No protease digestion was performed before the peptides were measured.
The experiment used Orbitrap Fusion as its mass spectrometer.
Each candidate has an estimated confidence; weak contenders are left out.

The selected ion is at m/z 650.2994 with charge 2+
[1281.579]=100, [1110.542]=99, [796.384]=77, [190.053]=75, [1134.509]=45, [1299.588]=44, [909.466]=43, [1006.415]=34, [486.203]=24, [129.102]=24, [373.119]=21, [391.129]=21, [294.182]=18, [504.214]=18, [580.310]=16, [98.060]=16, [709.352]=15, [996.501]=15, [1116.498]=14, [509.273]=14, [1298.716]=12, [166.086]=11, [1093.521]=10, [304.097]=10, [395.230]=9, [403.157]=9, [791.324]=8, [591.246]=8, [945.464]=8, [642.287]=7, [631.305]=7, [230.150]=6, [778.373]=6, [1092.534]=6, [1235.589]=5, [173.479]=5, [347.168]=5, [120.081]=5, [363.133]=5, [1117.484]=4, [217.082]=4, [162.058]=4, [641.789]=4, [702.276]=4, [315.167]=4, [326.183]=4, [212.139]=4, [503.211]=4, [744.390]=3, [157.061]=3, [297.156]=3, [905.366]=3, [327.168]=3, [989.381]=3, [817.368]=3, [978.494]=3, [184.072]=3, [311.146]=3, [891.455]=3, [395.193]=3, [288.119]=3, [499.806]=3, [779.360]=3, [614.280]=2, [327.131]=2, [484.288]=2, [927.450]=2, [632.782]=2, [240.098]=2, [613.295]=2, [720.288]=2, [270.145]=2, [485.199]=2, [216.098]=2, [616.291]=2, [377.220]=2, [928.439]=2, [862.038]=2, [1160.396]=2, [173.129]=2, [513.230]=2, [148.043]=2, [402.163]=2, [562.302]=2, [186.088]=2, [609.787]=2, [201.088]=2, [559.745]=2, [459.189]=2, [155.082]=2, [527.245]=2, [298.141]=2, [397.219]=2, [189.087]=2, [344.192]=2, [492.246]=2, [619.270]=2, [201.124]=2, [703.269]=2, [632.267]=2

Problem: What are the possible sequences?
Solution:
  [+42.0106]-M[+15.9949]NSLSEANTKF (confidence 99%)

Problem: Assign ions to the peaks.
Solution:
120.08 immonium F
162.06 a1
166.09 y1
173.13 SL-CO internal
186.09 AN internal
189.09 SE-CO internal
190.05 b1
201.09 EA internal
201.12 SL internal
212.14 TK-H2O internal
216.10 NT internal
217.08 SE internal
230.15 TK internal
240.10 b2-CH4SO
288.12 SEA internal
294.18 y2
297.16 NSL-H2O internal
304.10 b2
315.17 NSL internal
326.18 NTK-H2O internal
327.13 b3-CH4SO
344.19 NTK internal
363.13 a3
373.12 b3-H2O
377.22 y3-H2O
391.13 b3
395.23 y3
402.16 SEAN internal
486.20 b4-H2O
492.25 y4-NH3
504.21 b4
509.27 y4
527.25 b5-CH4SO
562.30 y5-H2O
580.31 y5
591.25 b5
641.79 precursor-NH3²⁺
702.28 b6-H2O
709.35 y6
720.29 b6
778.37 y7-H2O
779.36 y7-NH3
791.32 b7
796.38 y7
891.46 y8-H2O
905.37 b8
909.47 y8
978.49 y9-H2O
989.38 b9-NH3
996.50 y9
1006.42 b9
1092.53 y10-H2O
1093.52 y10-NH3
1110.54 y10
1116.50 b10-H2O
1117.48 b10-NH3
1134.51 b10
1299.59 precursor

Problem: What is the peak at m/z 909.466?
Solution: You are looking at y8 at m/z 909.466, which corresponds to the last 8 residues (LSEANTKF), charge 1+.